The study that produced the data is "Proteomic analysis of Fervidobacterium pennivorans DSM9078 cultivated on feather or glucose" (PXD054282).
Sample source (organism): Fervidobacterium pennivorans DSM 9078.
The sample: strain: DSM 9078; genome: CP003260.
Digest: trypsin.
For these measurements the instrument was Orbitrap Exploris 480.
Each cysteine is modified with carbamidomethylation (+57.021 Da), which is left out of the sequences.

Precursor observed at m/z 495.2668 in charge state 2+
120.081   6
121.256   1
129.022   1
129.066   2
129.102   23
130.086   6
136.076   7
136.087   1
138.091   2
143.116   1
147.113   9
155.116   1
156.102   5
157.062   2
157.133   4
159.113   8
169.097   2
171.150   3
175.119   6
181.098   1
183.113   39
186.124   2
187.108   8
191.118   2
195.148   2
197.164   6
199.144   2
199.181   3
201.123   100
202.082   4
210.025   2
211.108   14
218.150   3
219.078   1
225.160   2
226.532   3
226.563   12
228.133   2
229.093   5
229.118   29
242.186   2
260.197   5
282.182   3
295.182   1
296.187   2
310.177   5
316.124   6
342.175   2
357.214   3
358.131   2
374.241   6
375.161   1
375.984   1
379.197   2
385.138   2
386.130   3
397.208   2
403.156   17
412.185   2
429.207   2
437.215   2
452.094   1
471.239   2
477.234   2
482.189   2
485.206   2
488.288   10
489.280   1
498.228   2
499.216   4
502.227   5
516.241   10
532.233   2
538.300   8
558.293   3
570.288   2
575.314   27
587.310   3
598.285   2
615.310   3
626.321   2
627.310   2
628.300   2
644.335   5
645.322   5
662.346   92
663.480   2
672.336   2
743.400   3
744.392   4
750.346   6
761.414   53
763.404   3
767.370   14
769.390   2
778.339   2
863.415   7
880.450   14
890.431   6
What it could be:
  EVVSSNNIK: 99%
Modified residues: none
Molecular formula: C41H72N12O16
Mass error: +0.1 ppm
Explained intensity: 65%
Species: Fervidobacterium pennivorans
Precursor neutral mass: 988.519 Da
Peak identities: 129.102 y1-18, 130.086 y1-17, 147.113 y1, 159.113 internal VS-28, 169.097 internal VS-18, 171.150 internal VV-28, 187.108 internal VS, 199.144 internal VV, 201.123 a2, 202.082 internal SN, 211.108 b2-18, 228.133 internal NI, 229.093 internal NN, 229.118 b2, 242.186 y2-18, 260.197 y2, 310.177 b3-18, 316.124 internal SNN, 342.175 internal NNI, 357.214 y3-17, 374.241 y3, 397.208 b4-18, 403.156 internal SSNN, 429.207 internal SNNI, 488.288 y4, 558.293 y5-17, 575.314 y5, 598.285 b6-18, 644.335 y6-18, 645.322 y6-17, 662.346 y6, 743.400 y7-18, 744.392 y7-17, 761.414 y7